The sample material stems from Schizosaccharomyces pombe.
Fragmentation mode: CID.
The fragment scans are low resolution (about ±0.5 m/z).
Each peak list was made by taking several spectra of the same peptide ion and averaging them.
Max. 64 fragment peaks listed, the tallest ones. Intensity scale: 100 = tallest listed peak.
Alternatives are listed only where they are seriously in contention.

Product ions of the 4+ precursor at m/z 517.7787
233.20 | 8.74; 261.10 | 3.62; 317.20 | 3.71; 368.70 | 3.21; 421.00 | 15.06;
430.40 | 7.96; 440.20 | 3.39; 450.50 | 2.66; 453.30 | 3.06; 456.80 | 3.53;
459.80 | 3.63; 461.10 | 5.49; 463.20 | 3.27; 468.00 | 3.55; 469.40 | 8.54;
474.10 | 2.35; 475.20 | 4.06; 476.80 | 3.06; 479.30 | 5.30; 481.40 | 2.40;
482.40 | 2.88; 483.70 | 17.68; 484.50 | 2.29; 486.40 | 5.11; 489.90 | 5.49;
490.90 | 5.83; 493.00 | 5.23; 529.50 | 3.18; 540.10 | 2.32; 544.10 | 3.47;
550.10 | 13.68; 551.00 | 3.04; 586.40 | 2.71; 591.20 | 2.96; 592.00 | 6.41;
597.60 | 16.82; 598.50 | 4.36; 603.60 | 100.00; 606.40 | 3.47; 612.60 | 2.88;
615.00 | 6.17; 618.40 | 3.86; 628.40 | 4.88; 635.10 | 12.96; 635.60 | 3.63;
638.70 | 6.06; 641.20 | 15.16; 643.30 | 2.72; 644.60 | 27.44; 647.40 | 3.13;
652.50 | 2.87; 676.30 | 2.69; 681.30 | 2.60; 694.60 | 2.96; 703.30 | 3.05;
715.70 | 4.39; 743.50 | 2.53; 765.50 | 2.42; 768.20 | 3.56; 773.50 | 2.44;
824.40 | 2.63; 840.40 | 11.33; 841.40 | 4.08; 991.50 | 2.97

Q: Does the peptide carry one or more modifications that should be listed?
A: Yes, specifically oxidation on M1 and carbamidomethylation on C3.

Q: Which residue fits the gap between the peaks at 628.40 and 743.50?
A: A residue mass of 115.03, that of aspartate (D), matches the observed gap of 115.10.

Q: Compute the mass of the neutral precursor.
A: With 1.00728 as the proton mass, (m/z − 1.00728) × 4 = 2067.086 Da.

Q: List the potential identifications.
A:
1) M(ox)LC(cam)IEHSNVKPDVVILGK	0.99

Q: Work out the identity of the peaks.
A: 233.20: a_2; 261.10: b_2; 317.20: y_3; 421.00: b_3; 469.40: y_13+++; 550.10: y_15+++; 597.60: y_16-H2O+++ or y_16-NH3+++; 603.60: y_16+++; 628.40: y_6; 641.20: y_17+++; 743.50: y_7; 840.40: y_8; 841.40: y_8 M+1

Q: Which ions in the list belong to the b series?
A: b2 and b3.

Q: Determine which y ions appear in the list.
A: y3, y6, y7, y8, y13, y15, y16 and y17.

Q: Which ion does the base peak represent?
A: Ion y_16+++ is the peak at m/z 603.60: the last 16 residues (CIEHSNVKPDVVILGK), charge 3+.